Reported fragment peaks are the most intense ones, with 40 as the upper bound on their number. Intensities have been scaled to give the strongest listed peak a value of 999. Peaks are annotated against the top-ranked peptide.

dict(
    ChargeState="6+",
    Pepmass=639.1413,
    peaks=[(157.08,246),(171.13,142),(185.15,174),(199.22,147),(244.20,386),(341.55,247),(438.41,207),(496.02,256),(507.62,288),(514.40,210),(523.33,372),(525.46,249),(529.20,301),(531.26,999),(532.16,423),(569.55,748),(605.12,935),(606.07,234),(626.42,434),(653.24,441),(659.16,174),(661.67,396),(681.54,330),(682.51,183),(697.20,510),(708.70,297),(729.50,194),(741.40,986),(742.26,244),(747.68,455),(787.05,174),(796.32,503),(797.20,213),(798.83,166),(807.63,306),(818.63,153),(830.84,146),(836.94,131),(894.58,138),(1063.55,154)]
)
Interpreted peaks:
y2 244.20
y6 681.54
y6 2+ 341.55
y7 818.63
y10 2+ 569.55
y11 2+ 605.12
y12 2+ 661.67
y13 2+ 697.20
b2 185.15
b5 514.40
b8 2+ 438.41
b10 1063.55
b24 3+ 836.94
a2 or b3 2+ 157.08
y9 2+ or b5-H2O 496.02
y6 isotope 682.51
First choice: SPQNSHSHSTPSSSVRPNSPS(ph)PTALAFGDHPIVQPK selected as M+1 [0.35]; SPQNSHSHSTPSSSVRPNS(ph)PSPTALAFGDHPIVQPK selected as M+1 [0.30]; SPQNSHSHSTPSS(ph)SVRPNSPSPTALAFGDHPIVQPK selected as M+1 [0.05]; SPQNSHSHSTPS(ph)SSVRPNSPSPTALAFGDHPIVQPK selected as M+1 [0.05]
Precursor neutral mass: 3828.804 Da (M+1 peak)

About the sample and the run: The sample was taken from Homo sapiens. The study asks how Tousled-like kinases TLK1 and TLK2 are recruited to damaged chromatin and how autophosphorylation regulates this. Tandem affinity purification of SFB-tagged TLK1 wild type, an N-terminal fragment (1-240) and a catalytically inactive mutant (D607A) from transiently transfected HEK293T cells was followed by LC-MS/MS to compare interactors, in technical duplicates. Digest: trypsin. Acquired on Orbitrap Fusion Lumos. Expect fragment mass errors of up to 0.5 m/z.